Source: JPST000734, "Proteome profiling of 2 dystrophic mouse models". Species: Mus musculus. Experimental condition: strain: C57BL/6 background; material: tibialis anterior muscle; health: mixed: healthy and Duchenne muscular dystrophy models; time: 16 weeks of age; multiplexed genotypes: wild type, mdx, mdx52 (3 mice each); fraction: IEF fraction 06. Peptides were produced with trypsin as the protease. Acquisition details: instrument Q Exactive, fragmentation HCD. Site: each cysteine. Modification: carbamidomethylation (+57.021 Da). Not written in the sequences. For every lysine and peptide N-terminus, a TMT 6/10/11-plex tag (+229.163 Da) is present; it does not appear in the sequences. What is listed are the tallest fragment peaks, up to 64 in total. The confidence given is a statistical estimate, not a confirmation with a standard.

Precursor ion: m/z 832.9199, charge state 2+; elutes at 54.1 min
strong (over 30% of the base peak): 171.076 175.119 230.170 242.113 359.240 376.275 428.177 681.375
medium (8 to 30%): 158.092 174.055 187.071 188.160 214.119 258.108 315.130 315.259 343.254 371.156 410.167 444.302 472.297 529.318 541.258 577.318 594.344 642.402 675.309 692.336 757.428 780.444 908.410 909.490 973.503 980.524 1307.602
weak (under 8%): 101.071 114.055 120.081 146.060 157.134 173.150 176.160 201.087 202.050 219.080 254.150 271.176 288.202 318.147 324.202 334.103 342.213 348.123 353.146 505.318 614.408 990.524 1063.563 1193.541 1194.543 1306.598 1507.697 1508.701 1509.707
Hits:
* LEGLDTDW(+31.99)DALR: 90%
Elemental formula: C69[13C]4H114N17[15N]O26; Monoisotopic mass: 1663.8256 Da; Precursor mass error: -0.2 ppm; Cleavages seen: 9 of 11; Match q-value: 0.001; Protein's organism: Mus musculus; Observed mass: 1663.825 Da
Assigned peaks: {"y1-NH3": 158.092, "y1": 175.119, "intact tag": 230.170, "y2-NH3": 271.176, "y2": 288.202, "a1": 315.259, "y3-NH3": 342.213, "b1": 343.254, "y3": 359.240, "a2": 444.302, "b2": 472.297, "b3": 529.318, "a4": 614.408, "b4": 642.402, "y5-NH3": 675.309, "y5": 692.336, "b5": 757.428, "y7": 908.410, "b7": 973.503, "y10": 1193.541, "y10 M+1": 1194.543, "b9": 1306.598, "b9 M+1": 1307.602}